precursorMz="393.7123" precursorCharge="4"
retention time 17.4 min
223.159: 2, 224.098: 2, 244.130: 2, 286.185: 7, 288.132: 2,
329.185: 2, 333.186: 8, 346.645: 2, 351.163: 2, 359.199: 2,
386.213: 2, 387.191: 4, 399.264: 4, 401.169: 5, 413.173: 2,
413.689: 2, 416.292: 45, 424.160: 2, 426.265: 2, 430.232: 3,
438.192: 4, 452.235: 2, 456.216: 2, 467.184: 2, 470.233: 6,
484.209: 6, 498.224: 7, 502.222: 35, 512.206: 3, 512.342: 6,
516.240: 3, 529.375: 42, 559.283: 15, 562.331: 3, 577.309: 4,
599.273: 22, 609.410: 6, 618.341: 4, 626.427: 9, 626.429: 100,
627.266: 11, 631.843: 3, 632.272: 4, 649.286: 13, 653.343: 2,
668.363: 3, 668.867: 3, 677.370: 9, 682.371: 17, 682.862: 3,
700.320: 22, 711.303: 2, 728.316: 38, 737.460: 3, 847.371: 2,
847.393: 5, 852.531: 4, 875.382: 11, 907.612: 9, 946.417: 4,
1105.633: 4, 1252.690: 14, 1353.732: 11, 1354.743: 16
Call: AFTERDPEPIIKR
Assignment confidence: low, 50%
Alternatives: AFTERDPEPILKR [low, 50%]
I/L variants: identical fragment masses.
Fragment ions under the best match: 416.292 y3+, 529.375 y4+, 626.429 y5+, 852.531 y7+, 562.331 y9++, 1252.690 y10+, 1353.732 y11+, 677.370 y11++, 946.417 b8+, 286.185 y2-NH3+, 399.264 y3-NH3+, 512.342 y4-NH3+, 609.410 y5-NH3+, 737.460 y6-H2O+, 1105.633 y9-H2O+, 618.341 y10-NH3++, 668.363 y11-H2O++, 668.867 y11-NH3++, 498.224 int(ERDP), 502.222 int(TERD), 1354.743 y11+ 13C

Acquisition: Protease for the digest: trypsin.